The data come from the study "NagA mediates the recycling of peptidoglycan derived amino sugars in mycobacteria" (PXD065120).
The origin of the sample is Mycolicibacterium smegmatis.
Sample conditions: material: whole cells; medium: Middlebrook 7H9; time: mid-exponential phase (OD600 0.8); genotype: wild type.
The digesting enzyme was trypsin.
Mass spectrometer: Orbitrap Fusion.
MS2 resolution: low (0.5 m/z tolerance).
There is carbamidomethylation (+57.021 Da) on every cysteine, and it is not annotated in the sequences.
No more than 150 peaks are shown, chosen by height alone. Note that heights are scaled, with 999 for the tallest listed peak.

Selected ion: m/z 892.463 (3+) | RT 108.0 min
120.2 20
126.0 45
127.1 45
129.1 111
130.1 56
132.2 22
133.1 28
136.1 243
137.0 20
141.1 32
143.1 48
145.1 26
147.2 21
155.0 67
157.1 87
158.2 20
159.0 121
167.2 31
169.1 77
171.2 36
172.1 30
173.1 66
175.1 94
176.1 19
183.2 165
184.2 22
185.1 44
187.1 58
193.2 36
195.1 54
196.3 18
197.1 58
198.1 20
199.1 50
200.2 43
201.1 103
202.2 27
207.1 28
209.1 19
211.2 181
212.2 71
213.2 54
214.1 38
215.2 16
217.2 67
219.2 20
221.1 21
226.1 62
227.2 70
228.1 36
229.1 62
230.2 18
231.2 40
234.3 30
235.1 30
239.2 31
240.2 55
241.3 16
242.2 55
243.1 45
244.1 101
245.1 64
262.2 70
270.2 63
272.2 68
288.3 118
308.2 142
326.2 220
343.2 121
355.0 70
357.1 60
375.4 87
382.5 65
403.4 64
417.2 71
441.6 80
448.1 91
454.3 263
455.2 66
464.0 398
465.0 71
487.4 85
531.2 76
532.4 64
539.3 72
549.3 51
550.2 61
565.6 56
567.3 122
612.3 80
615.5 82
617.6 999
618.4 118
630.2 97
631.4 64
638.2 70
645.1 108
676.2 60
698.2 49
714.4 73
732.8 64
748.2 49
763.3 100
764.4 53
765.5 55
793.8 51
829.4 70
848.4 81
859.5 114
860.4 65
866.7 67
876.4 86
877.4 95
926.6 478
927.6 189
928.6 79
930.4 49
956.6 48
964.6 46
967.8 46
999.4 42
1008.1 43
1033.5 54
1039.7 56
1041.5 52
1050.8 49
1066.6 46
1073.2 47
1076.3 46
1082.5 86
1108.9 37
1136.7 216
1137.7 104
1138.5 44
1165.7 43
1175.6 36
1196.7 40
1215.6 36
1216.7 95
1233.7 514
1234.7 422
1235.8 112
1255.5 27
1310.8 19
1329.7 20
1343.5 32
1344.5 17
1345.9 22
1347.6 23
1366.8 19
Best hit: M[+15.9949]NWTVDIPIDQLPPLPPLSDELR [0.99]
Calculated monoisotopic mass: 2674.3676 Da; Matched intensity: 42%; Cleavages seen: 15 of 22; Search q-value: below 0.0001; Protein match: Phospho-2-dehydro-3-deoxyheptonate aldolase AroG (aroG, A0R033); Location: 1-23; Taxon: Mycolicibacterium smegmatis; Observed mass: 2674.367 Da; Residues whose order the peaks leave open: M1-N2, V5-D6, I9-Q11, P17-D20
Fragment ions: 157.1: y1-H2O, 159.0: imm W, 175.1: y1, 244.1: b2-H2O, 262.2: b2, 288.3: y2, 417.2: y3, 448.1: b3, 464.0: y8^2, 487.4: b8^2, 549.3: b4, 617.6: y11^2, 630.2: b5-H2O, 763.3: b6, 764.4: b6 13C, 829.4: y7, 848.4: a7, 859.5: b7-NH3, 860.4: b7-NH3 13C, 876.4: b7, 926.6: y8, 927.6: y8 13C, 1039.7: y9, 1136.7: y10, 1137.7: y10 13C, 1216.7: y11-NH3, 1233.7: y11, 1234.7: y11 13C, 1329.7: b11